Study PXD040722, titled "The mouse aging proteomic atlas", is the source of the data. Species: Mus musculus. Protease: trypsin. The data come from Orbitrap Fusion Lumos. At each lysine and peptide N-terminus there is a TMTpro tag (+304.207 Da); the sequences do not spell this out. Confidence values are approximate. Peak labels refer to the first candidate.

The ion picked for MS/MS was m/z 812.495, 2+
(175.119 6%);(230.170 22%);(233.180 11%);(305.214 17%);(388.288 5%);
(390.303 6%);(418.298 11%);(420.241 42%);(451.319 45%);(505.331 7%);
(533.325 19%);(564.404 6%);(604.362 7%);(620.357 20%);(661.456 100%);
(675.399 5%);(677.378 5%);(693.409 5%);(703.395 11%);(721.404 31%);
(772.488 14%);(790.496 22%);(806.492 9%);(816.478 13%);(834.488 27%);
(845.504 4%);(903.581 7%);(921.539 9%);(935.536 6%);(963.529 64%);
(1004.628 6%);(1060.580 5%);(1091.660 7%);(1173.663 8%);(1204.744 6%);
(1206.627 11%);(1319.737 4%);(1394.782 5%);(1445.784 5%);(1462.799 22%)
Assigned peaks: 305.214 is whole tag, 420.241 is b1, 451.319 is y1, 505.331 is a2, 533.325 is b2, 564.404 is y2, 620.357 is b3, 661.456 is y3, 693.409 is a4, 703.395 is b4-H2O, 721.404 is b4, 772.488 is y4-H2O, 790.496 is y4, 806.492 is a5, 816.478 is b5-H2O, 834.488 is b5, 903.581 is y5, 935.536 is a6, 963.529 is b6, 1004.628 is y6, 1060.580 is b7, 1091.660 is y7, 1173.663 is b8, 1204.744 is y8
Peptide matches:
- DLSTIEPLK: tentative
- DISTLEPLK: doubtful
The I/L forms fit the peaks equally well.